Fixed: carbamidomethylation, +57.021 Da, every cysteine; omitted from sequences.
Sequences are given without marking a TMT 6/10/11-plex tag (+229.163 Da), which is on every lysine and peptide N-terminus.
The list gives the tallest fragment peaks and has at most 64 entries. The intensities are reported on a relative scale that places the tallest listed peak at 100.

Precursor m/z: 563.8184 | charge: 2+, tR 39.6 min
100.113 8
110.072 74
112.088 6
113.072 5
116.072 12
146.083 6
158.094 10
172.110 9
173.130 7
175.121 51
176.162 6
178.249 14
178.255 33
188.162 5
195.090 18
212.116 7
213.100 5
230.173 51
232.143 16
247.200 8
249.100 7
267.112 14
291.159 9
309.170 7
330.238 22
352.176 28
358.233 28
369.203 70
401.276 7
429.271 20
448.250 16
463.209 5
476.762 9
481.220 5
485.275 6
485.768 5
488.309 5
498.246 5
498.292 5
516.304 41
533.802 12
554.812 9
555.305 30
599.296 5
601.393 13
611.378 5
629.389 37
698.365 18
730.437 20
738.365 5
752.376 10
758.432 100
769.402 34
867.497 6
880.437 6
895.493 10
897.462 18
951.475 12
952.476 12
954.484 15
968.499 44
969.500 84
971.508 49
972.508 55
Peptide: QASLEHGR
Assignment confidence: 99%
Close rivals: none found
Chemical formula: C44[13C]4H80N15[15N]O15
Calculated mass: 1125.6094 Da
Cleavages seen: 7 of 7
Protein match: Glycosyl transferase family 2 (Dhaf_4180, B8FTU6)
Taxon: Desulfitobacterium hafniense
Observed mass: 1125.622 Da
Termini: one end was not made by the enzyme
Peak labels:
110.072,H immonium
112.088,R-NH3 immonium
158.094,y1-NH3
175.121,y1
195.090,internal HG
230.173,intact tag
232.143,y2
249.100,internal EH-H2O
267.112,internal EH
330.238,a1
352.176,y3-NH3
358.233,b1
369.203,y3
401.276,a2
429.271,b2
448.250,b6^2+
476.762,b7^2+
481.220,y4-NH3
488.309,a3
498.246,y4
498.292,b3-H2O
516.304,b3
554.812,precursor-H2O^2+
555.305,precursor-NH3^2+
601.393,a4
611.378,b4-H2O
629.389,b4
698.365,y6
730.437,a5
752.376,y7-NH3
758.432,b5
769.402,y7
867.497,a6
895.493,b6

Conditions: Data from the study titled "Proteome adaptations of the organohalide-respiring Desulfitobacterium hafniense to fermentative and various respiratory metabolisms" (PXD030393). In terms of species, the sample is from Desulfitobacterium hafniense DCB-2. Conditions of this sample: strain: DCB-2; material: cells; extract: OFF-Gel peptide fraction; fraction: 10. The enzyme used for digestion was trypsin. The fragmentation method was HCD, and the measurements were made on Orbitrap Fusion Lumos.